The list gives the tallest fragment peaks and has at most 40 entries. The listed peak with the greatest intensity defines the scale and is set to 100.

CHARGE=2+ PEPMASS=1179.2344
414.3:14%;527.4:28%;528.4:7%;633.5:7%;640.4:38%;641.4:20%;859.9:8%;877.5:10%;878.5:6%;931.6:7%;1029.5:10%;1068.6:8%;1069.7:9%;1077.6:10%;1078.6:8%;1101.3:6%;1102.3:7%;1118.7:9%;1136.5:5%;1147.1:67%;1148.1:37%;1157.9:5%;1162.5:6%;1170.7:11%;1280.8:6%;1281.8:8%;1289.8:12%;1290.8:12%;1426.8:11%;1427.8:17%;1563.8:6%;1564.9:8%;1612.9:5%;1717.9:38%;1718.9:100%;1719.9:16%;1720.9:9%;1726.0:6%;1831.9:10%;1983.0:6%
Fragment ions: y4 = 633.5; y6 +ML = 877.5; y8 +TV = 1077.6; y10 +LV = 1289.8; y11 +H = 1426.8; y12 +H = 1563.8; y14 +PG = 1717.9; y14^2 = 859.9; y17^2 +LLL = 1029.5; b2 +[TMT6plex]-AL = 414.3; b3 +L = 527.4; b4 +L = 640.4; b7 +PGH = 931.6; b8 +H = 1068.6; b10 +LV = 1280.8; b4 13C = 641.4; y6 13C = 878.5; y8 13C = 1078.6; y10 13C = 1290.8
Likeliest peptide: [TMT6plex]-ALLLPGHHLVTVMLSGIK[TMT6plex]
Probability: 0.99
Modified residues: a TMT 6/10/11-plex tag on the N-terminus and a TMT 6/10/11-plex tag on K18
Matched intensity: 42%
Bond coverage: 10 of 17
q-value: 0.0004
Source protein: Staphylococcal nuclease domain-containing protein 1 (Snd1, Q78PY7)
Location: 210-227
Species: Mus musculus
Measured neutral mass: 2356.454 Da
Order not shown by the fragments: P5-G6, L9-V10, T11-V12, M13-L14, S15-K18

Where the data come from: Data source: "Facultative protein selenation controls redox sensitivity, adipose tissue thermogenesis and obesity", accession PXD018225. Taxon: Mus musculus. Proteins were proteolysed with trypsin. The instrument in this experiment was LTQ Orbitrap Velos; ions were fragmented by CID. Low-resolution MS/MS; allow 0.5 m/z on fragment masses.